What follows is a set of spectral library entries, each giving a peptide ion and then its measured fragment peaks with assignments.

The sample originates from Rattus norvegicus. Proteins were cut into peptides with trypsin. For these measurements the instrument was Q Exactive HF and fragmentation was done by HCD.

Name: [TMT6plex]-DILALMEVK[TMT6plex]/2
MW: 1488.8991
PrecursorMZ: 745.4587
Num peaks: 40
101.072 115
120.081 179
136.076 111
163.072 119
230.171 568 cleaved tag
248.182 159
294.112 182
304.306 133
345.199 381 b1+
376.276 727 y1+
429.270 132
430.288 126 a2+
443.743 115
458.282 391 b2+
475.345 506 y2+
528.335 235
571.368 385 b3+
597.353 183
604.390 204 y3+
615.367 999
642.404 418 b4+
718.415 292
728.403 233
735.427 380 y4+
736.444 197 precursor-H2O++
736.959 117
753.418 104
755.494 340 b5+
773.393 407
848.511 213 y5+
886.492 331
919.552 391 y6+
1014.533 147
1015.569 237 b7+
1032.637 247 y7+
1085.573 216
1114.638 124 b8+
1145.737 109 y8+
1331.778 120
1332.772 302
Confidence: very high

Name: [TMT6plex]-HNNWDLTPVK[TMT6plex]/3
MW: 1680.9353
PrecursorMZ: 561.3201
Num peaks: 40
110.072 59 imm H
133.043 118
159.092 178 imm W
169.134 92
175.119 92
217.093 89
230.171 348 cleaved tag
284.164 63
286.702 229 y3++
298.162 166 b3++
301.208 77
319.141 98
367.230 98 b1+
376.276 647 y1+
377.196 96
377.285 55
391.203 77 b4++
414.293 100
440.203 152 b5-NH3++
448.716 690 b5++
475.345 221 y2+
481.273 68 b2+
489.363 70
528.338 113
539.335 179
571.393 54
572.398 999 y3+
595.317 209 b3+
643.363 311
673.447 152 y4+
762.453 55
762.955 61
775.399 107
803.392 117
896.424 302 b5+
964.566 106
965.573 171
967.577 113
968.566 58
1009.501 56 b6+
Confidence: very high